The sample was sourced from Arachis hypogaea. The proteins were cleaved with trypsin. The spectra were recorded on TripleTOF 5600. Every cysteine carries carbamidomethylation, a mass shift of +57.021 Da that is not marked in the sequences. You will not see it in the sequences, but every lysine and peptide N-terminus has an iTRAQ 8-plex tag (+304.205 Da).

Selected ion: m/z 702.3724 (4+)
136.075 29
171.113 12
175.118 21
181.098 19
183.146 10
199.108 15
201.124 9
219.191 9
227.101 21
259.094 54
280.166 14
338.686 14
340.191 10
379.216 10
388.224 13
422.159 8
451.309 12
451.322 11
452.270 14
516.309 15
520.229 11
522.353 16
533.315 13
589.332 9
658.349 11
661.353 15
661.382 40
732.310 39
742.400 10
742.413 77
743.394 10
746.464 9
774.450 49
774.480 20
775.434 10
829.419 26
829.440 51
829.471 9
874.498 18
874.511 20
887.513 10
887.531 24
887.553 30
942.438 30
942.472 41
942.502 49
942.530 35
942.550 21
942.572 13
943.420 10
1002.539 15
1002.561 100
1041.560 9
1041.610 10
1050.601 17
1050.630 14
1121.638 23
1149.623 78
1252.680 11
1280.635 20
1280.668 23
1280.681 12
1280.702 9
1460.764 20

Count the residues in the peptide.
The peptide has 22 residues.

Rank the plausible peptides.
FHSVVQFMPTVSTVLSPEIVER (high)

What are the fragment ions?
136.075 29 unassigned
171.113 12 unassigned
175.118 21 y1
181.098 19 unassigned
183.146 10 unassigned
199.108 15 unassigned
201.124 9 unassigned
219.191 9 unassigned
227.101 21 unassigned
259.094 54 unassigned
280.166 14 unassigned
338.686 14 b3++
340.191 10 unassigned
379.216 10 b4-H2O++
388.224 13 b4++
422.159 8 unassigned
451.309 12 unassigned
451.322 11 unassigned
452.270 14 unassigned
516.309 15 y4
520.229 11 unassigned
522.353 16 unassigned
533.315 13 unassigned
589.332 9 b2
658.349 11 b3-H2O
661.353 15 unassigned
661.382 40 unassigned
732.310 39 unassigned
742.400 10 unassigned
742.413 77 y6
743.394 10 unassigned
746.464 9 unassigned
774.450 49 unassigned
774.480 20 unassigned
775.434 10 b4
829.419 26 unassigned
829.440 51 y7
829.471 9 unassigned
874.498 18 unassigned
874.511 20 b5
887.513 10 unassigned
887.531 24 unassigned
887.553 30 unassigned
942.438 30 unassigned
942.472 41 unassigned
942.502 49 unassigned
942.530 35 y8
942.550 21 unassigned
942.572 13 unassigned
943.420 10 unassigned
1002.539 15 unassigned
1002.561 100 b6
1041.560 9 unassigned
1041.610 10 y9
1050.601 17 unassigned
1050.630 14 unassigned
1121.638 23 a7
1149.623 78 b7
1252.680 11 a8
1280.635 20 unassigned
1280.668 23 unassigned
1280.681 12 b8
1280.702 9 unassigned
1460.764 20 b10-H2O

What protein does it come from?
ATP synthase subunit gamma (Ahy_A10g047851, A0A445B3M2), residues 201 to 222; the same sequence is also encoded elsewhere (other genes: 1).